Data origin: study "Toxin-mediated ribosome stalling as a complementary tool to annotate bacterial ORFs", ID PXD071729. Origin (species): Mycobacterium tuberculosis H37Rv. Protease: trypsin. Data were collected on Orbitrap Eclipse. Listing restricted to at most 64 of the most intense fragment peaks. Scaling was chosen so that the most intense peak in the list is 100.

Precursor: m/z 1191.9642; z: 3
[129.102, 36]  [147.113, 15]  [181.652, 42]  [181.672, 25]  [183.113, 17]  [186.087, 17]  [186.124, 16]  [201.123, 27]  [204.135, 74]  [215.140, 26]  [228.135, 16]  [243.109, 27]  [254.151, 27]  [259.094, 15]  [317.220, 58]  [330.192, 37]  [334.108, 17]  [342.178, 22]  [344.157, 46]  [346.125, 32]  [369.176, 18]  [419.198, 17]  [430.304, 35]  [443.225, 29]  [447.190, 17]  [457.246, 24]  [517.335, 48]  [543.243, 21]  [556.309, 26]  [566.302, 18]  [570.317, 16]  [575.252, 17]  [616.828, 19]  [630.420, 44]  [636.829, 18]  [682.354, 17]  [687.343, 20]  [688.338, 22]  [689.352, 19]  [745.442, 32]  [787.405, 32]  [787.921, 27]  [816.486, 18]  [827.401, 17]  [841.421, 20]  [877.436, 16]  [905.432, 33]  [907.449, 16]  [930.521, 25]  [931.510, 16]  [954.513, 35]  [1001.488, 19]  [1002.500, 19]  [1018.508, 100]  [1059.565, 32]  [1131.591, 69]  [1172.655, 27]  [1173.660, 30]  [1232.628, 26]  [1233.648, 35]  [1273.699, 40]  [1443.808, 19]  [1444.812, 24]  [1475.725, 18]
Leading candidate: KAMLQDM[Oxidation]AILTGGQVISEEVGLTLENADLSLLGK 0.90 / KAM[Oxidation]LQDMAILTGGQVISEEVGLTLENADLSLLGK 0.10
Theoretical neutral mass: 3572.8681 Da
Taxon: Mycobacterium tuberculosis
Measured neutral mass: 3572.871 Da
Order not shown by the fragments: K1-D6, M7-A8, G12-V15, I16-V20, G21-L22
Annotation under the best match: 129.10 is y1-H2O, 147.11 is y1, 183.11 is b2-NH3, 186.09 is internal GQ, 186.12 is y2-H2O, 201.12 is internal IS, 204.14 is y2, 215.14 is internal LT, 228.14 is internal QV, 243.11 is internal GGQ, 259.09 is internal EE, 317.22 is y3, 334.11 is internal DM[Oxidation]A, 342.18 is internal GGQV, 344.16 is internal TGGQ, 346.13 is internal SEE, 430.30 is y4, 447.19 is internal DM[Oxidation]AI, 457.25 is y9-NH3++, 517.34 is y5, 566.30 is b10++, 616.83 is b11++, 630.42 is y6, 636.83 is b12-NH3++, 687.34 is b6, 745.44 is y7, 787.41 is b15++, 816.49 is y8, 841.42 is b8-CH4SO, 905.43 is b8, 930.52 is y9, 954.51 is b9-CH4SO, 1001.49 is b9-NH3, 1018.51 is b9, 1059.57 is y10, 1131.59 is b10, 1172.66 is y11, 1173.66 is y11 iso1, 1232.63 is b11, 1273.70 is y12, 1443.81 is y14, 1444.81 is y14 iso1